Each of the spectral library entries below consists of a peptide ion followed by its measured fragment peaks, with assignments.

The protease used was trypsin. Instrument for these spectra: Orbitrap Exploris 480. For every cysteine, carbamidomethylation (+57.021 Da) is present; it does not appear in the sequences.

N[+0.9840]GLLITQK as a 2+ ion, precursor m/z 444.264
x=110.071 | intensity=6
x=127.050 | intensity=3
x=129.102 | intensity=18 | ann=y1-H2O
x=130.086 | intensity=5 | ann=y1-NH3
x=143.118 | intensity=37 | ann=internal GL-CO
x=144.081 | intensity=4
x=145.061 | intensity=11 | ann=a2
x=147.113 | intensity=17 | ann=y1
x=157.133 | intensity=7
x=169.133 | intensity=3
x=171.113 | intensity=8 | ann=internal GL
x=173.056 | intensity=18 | ann=b2
x=175.119 | intensity=5
x=195.076 | intensity=2
x=197.128 | intensity=6 | ann=internal IT-H2O
x=199.180 | intensity=21 | ann=internal LL-CO
x=215.139 | intensity=7 | ann=internal IT
x=227.176 | intensity=18 | ann=internal LL
x=230.114 | intensity=19 | ann=internal TQ
x=237.155 | intensity=4
x=239.151 | intensity=3
x=240.135 | intensity=21
x=241.119 | intensity=12
x=243.134 | intensity=3
x=257.161 | intensity=12 | ann=y2-H2O
x=258.145 | intensity=55 | ann=a3
x=275.172 | intensity=20 | ann=y2
x=276.156 | intensity=4
x=284.197 | intensity=3 | ann=internal GLL
x=286.140 | intensity=34 | ann=b3
x=310.213 | intensity=4 | ann=internal LIT-H2O
x=314.171 | intensity=4
x=323.171 | intensity=5
x=325.187 | intensity=6 | ann=internal ITQ-H2O
x=328.223 | intensity=3 | ann=internal LIT
x=341.018 | intensity=6
x=343.197 | intensity=2 | ann=internal ITQ
x=345.226 | intensity=4
x=354.202 | intensity=2
x=358.208 | intensity=4 | ann=y3-H2O
x=359.191 | intensity=5 | ann=y3-NH3
x=367.270 | intensity=13
x=371.228 | intensity=13 | ann=a4
x=376.219 | intensity=82 | ann=y3
x=381.213 | intensity=3 | ann=b4-H2O
x=386.205 | intensity=2
x=399.224 | intensity=9 | ann=b4
x=409.292 | intensity=40
x=427.302 | intensity=62
x=471.293 | intensity=10 | ann=y4-H2O
x=472.746 | intensity=3
x=474.266 | intensity=19
x=489.303 | intensity=85 | ann=y4
x=584.376 | intensity=3 | ann=y5-H2O
x=585.362 | intensity=5 | ann=y5-NH3
x=600.345 | intensity=6
x=602.386 | intensity=100 | ann=y5
x=603.309 | intensity=28
x=690.377 | intensity=6
x=711.355 | intensity=5
x=715.471 | intensity=16 | ann=y6
x=716.395 | intensity=41
x=772.489 | intensity=21 | ann=y7
x=807.425 | intensity=4
Posterior probability: 99%

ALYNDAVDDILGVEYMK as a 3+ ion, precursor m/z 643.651
x=120.081 | intensity=4
x=129.102 | intensity=9 | ann=y1-H2O
x=130.086 | intensity=3 | ann=y1-NH3
x=136.076 | intensity=19 | ann=Y immonium
x=143.118 | intensity=2 | ann=internal AV-CO
x=147.113 | intensity=8 | ann=y1
x=157.097 | intensity=6 | ann=internal GV
x=157.134 | intensity=11 | ann=a2
x=171.113 | intensity=3 | ann=internal AV
x=185.129 | intensity=6 | ann=b2
x=199.180 | intensity=2
x=201.124 | intensity=8 | ann=internal DI-CO
x=215.139 | intensity=3
x=228.135 | intensity=3
x=229.119 | intensity=4 | ann=internal DI
x=230.078 | intensity=2 | ann=internal ND
x=231.062 | intensity=3 | ann=internal DD
x=243.134 | intensity=2
x=249.160 | intensity=3
x=278.114 | intensity=4 | ann=internal YN
x=278.154 | intensity=11 | ann=y2
x=286.140 | intensity=10 | ann=internal DAV
x=293.114 | intensity=3 | ann=internal EY
x=301.115 | intensity=4 | ann=internal NDA
x=392.181 | intensity=2 | ann=internal VEY
x=393.141 | intensity=7 | ann=internal YND
x=399.224 | intensity=2 | ann=internal DILG
x=400.184 | intensity=2 | ann=internal NDAV
x=401.165 | intensity=2 | ann=internal DAVD
x=421.206 | intensity=2
x=441.217 | intensity=16 | ann=y3
x=447.153 | intensity=2
x=449.203 | intensity=7 | ann=internal GVEY
x=464.177 | intensity=3 | ann=internal YNDA
x=518.185 | intensity=3
x=552.248 | intensity=6 | ann=y4-H2O
x=560.235 | intensity=4 | ann=b5-NH3
x=570.259 | intensity=17 | ann=y4
x=577.261 | intensity=9 | ann=b5
x=580.242 | intensity=3
x=603.276 | intensity=3
x=620.303 | intensity=2 | ann=a6
x=630.235 | intensity=3
x=631.272 | intensity=8 | ann=b6-NH3
x=648.296 | intensity=10 | ann=b6
x=669.328 | intensity=11 | ann=y5
x=675.362 | intensity=3
x=726.349 | intensity=100 | ann=y6
x=730.340 | intensity=5 | ann=b7-NH3
x=747.367 | intensity=7 | ann=b7
x=788.444 | intensity=3
x=793.300 | intensity=6
x=839.433 | intensity=50 | ann=y7
x=862.395 | intensity=3 | ann=b8
x=952.515 | intensity=3 | ann=y8
x=960.395 | intensity=2 | ann=b9-NH3
x=960.496 | intensity=10
x=977.419 | intensity=23 | ann=b9
x=1007.482 | intensity=4
x=1067.546 | intensity=4 | ann=y9
x=1073.488 | intensity=3 | ann=b10-NH3
x=1090.512 | intensity=3 | ann=b10
x=1182.576 | intensity=26 | ann=y10
x=1269.729 | intensity=3
Posterior probability: 99%